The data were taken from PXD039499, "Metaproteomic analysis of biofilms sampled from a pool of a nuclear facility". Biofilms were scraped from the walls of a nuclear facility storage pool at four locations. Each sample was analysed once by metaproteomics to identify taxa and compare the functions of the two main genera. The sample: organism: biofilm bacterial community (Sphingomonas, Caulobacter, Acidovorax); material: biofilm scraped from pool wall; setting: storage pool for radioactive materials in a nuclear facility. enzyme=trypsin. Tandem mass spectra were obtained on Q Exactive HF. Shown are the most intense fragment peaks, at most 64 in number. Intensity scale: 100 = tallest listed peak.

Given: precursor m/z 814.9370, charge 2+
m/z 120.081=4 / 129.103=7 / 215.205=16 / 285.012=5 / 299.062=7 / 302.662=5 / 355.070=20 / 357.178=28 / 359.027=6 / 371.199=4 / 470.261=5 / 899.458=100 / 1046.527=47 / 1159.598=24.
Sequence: VEQILFPSPSTGTPR
Estimated probability: 0.90
Modifications: none; Chemical formula: C73H117N19O23; Calculated mass: 1627.8570 Da; Precursor mass error: +1.5 ppm; Backbone bonds with an ion: 4 of 14; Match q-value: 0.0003; Order not shown by the fragments: V1-Q3, P7-R15
Peak assignments: imm(F) (120.08), b3 (357.18), b4 (470.26), y9 (899.46), y10 (1046.53)